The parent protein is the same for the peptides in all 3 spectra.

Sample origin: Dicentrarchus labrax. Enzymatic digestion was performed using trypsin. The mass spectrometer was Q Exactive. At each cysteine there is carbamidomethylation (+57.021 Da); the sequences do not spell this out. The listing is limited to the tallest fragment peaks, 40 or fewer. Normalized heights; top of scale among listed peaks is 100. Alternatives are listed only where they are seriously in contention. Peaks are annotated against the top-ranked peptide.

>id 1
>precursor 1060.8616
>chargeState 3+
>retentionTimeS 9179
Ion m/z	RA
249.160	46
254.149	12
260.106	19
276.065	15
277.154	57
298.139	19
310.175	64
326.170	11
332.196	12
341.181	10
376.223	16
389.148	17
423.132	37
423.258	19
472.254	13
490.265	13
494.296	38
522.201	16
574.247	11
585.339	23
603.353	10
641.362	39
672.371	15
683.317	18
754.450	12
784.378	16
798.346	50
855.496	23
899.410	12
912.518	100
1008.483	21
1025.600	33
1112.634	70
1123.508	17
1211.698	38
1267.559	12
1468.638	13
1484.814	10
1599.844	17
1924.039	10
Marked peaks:
mz,ion
310.175,y2 +YK
423.258,y3 +I
494.296,y4 +A
641.362,y5 +F
754.450,y6 +I
855.496,y7 +T
912.518,y8 +G
1025.600,y9 +I
1112.634,y10 +S
1211.698,y11 +V
1484.814,y13 +CL
1599.844,y14 +D
277.154,b2 +YI
376.223,b3 +V
683.317,b5 +CF
798.346,b6 +D
1008.483,b8 +PL
1123.508,b9 +D
1267.559,b11 +GS
1468.638,b13 +SN
249.160,a2
260.106,int(VC)
276.065,int(DC)
326.170,int(DPL)
332.196,int(IFA)
389.148,int(IDC)
423.132,int(CFD)
522.201,int(VCFD)
Sequences that fit:
#1 YIVCFDPLDGSSNIDCLVSIGTIFAIYK (almost certain, 99%)

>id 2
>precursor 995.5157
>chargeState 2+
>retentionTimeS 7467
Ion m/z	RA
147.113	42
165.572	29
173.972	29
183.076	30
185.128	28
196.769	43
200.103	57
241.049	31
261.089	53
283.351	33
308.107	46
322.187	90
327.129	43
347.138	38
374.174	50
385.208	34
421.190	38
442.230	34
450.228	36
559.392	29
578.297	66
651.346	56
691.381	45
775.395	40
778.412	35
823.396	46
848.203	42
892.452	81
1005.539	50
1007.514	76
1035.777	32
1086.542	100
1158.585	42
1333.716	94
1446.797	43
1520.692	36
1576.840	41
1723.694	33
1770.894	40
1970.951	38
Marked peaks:
mz,ion
147.113,y1 +K
578.297,y5
691.381,y6 +I
778.412,y7 +S
892.452,y8 +N
1005.539,y9 +L
1333.716,y12 +TNL
1446.797,y13 +L
200.103,b2 +AQ
183.076,b2-NH3
Sequences that fit:
#1 AQGTGELTNLLNSICTAVK (almost certain, 99%)

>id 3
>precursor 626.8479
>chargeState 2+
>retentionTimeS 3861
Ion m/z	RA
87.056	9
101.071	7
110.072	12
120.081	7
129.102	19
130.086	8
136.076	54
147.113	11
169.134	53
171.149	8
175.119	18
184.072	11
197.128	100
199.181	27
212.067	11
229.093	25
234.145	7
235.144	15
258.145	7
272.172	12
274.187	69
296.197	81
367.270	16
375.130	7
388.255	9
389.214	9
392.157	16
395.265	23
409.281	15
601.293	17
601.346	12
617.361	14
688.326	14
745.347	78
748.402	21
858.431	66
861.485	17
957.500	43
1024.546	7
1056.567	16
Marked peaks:
mz,ion
175.119,y1 +R
274.187,y2 +V
389.214,y3 +D
601.293,y5 +PD
688.326,y6 +S
745.347,y7 +G
858.431,y8 +L
957.500,y9 +V
1056.567,y10 +V
197.128,b2 +VP
296.197,b3 +V
395.265,b4 +V
169.134,a2
367.270,a4
258.145,int(LGS)
409.281,int(PVVL)
Sequences that fit:
#1 VPVVLGSPDDVR (almost certain, 99%)

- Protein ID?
  Fructose-1,6-bisphosphatase 1 (fbp1b, A0A8C4GRA8).

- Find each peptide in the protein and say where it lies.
  AQGTGELTNLLNSICTAVK (25-43), YIVCFDPLDGSSNIDCLVSIGTIFAIYK (114-141), VPVVLGSPDDVR (315-326).

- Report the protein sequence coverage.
  Covered residues: 59/337 (18%).